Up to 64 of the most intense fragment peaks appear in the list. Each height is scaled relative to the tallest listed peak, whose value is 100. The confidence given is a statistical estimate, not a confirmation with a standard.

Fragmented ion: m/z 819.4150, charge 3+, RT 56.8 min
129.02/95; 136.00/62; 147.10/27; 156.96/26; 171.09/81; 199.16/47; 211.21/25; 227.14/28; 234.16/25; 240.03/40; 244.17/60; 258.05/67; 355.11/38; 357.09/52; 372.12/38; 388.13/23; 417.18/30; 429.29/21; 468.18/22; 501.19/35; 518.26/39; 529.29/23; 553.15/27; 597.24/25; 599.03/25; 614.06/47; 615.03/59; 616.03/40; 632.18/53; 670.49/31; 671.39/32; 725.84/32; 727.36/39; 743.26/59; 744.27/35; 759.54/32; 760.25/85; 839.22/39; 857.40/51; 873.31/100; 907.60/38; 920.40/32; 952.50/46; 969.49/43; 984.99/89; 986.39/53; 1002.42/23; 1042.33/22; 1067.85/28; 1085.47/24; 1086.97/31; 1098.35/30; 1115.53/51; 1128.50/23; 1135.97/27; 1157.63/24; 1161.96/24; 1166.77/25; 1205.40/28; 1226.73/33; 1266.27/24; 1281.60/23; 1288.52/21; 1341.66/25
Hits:
#1 VVSSQNELLDQQELLQNNQEK | 0.99
PTMs: none | Precursor mass error: +1.7 ppm | Explained intensity: 40% | Bond coverage: 12 of 20 | Residues whose order the peaks leave open: N6-L8, L9-D10, N18-E20
Fragment annotation:
* 873.31 = y7
* 129.02 = y1-H2O
* 760.25 = y6
* 171.09 = a2
* 258.05 = a3
* 986.39 = y8
* 632.18 = y5
* 857.40 = b8 or y14²⁺
* 1115.53 = y9
* 199.16 = b2
* 518.26 = y4
* 355.11 = b4-H2O
* 501.19 = b5
* 671.39 = b12²⁺
* 1098.35 = y9-NH3
* 147.10 = y1
* 1341.66 = b12
* 597.24 = b6-H2O
* 1085.47 = b10
* 1042.33 = y17²⁺
* 429.29 = b8²⁺

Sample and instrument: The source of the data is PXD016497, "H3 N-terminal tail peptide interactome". Organism of origin: Xenopus laevis. Conditions of this sample: material: egg extract; extract: biotinylated H3.3 N-terminal tail peptide pull-down, streptavidin beads. Peptides were produced with trypsin as the protease. Instrument: Orbitrap Fusion; fragmentation: HCD. Fragment masses are of low resolution, good to about 0.5 m/z.